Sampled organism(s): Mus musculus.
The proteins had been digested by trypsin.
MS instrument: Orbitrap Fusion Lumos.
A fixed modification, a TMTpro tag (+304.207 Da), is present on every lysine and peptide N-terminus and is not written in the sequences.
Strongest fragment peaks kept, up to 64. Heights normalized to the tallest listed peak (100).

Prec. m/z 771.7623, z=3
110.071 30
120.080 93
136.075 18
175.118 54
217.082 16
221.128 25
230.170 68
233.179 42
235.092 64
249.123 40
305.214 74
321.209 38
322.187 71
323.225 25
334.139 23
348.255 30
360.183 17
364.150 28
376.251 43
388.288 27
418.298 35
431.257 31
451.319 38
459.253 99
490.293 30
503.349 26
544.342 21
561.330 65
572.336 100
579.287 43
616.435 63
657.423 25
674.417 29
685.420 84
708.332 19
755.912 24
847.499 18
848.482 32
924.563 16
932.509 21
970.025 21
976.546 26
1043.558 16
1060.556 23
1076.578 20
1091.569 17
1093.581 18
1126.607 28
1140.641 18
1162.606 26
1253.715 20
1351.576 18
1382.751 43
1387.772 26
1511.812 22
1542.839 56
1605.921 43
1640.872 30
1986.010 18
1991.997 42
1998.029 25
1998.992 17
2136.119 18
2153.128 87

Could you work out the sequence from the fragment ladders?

For precursor m/z 771.7623 and charge 3+: neutral mass 2312.265 Da.

In the y series, reading runs from the C-terminus and begins at water plus a proton (19.018):
y1 175.118: +156.100 = R
y2 322.187: +147.069 = F
y4 579.287: +257.100 = perhaps A + W, or E + Q (order unknown)
y5 708.332: +129.045 = E
y6 1140.641: +432.309 = K(+304.21)
y7 1253.715: +113.074 = L/I
Gap between the last y ion and the whole peptide (MH+): 1059.56 = residues not identified by this step

b series, read from the N-terminus, starting from a proton (1.007):
b1 376.251: +375.244 = A with the terminal +304.21
b2 490.293: +114.042 = N
b3 561.330: +71.037 = A
b4 674.417: +113.087 = L/I
b 1060.556: +386.139 = residues not identified by this step

Partial sequence: ANAL[386.139]LKE[257.100]FR. Mass does not tell L from I, so L stands for either.

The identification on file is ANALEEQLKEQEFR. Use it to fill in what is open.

386.139 = EEQ (calculated 386.144)
257.100 = QE (calculated 257.101)
The peptide's calculated mass is 2312.262 Da.

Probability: 0.99
Ion assignments:
* 175.118 = y1
* 322.187 = y2
* 579.287 = y4
* 708.332 = y5
* 1140.641 = y6
* 1253.715 = y7
* 755.912 = y9^2+
* 376.251 = b1
* 490.293 = b2
* 561.330 = b3
* 674.417 = b4
* 1060.556 = b7
* 348.255 = a1
* 120.080 = imm F
* 305.214 = tag ion